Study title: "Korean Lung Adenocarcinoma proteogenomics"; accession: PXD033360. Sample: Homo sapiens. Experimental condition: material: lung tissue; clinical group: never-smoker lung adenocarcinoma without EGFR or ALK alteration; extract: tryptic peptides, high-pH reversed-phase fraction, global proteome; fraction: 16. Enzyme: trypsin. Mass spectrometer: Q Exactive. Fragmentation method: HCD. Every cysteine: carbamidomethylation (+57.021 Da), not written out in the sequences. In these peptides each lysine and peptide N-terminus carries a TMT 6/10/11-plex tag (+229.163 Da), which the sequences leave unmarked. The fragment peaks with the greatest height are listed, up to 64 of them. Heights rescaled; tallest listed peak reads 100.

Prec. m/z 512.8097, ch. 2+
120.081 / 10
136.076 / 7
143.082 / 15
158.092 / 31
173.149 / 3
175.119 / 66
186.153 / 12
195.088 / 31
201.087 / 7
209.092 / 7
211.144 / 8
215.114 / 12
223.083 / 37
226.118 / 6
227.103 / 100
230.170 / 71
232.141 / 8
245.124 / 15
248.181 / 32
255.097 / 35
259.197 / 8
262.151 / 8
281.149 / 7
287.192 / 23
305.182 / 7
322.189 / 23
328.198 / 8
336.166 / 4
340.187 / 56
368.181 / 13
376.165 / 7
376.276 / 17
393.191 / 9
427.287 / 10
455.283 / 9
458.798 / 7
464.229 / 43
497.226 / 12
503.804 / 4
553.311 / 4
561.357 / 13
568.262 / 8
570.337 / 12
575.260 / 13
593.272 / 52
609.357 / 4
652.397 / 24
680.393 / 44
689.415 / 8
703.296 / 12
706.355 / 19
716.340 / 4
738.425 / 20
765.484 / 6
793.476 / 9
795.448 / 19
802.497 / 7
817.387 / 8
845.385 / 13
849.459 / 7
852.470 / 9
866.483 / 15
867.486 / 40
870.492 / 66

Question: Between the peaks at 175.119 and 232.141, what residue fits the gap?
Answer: Measured gap 57.022 versus residue mass 57.021: a match to glycine (G).

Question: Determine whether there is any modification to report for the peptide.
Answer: No, none to report.

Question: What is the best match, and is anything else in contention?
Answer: GPAGPALGR (0.99)

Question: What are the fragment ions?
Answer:
158.092	y1-NH3
175.119	y1
215.114	y2-NH3
226.118	internal-PAG
230.170	cleaved tag
232.141	y2
259.197	a1
287.192	b1
328.198	y3-NH3
427.287	a3
455.283	b3
503.804	prec-H2O++
553.311	y6-NH3
570.337	y6
609.357	b5
652.397	a6
680.393	b6
738.425	y8
765.484	a7
793.476	b7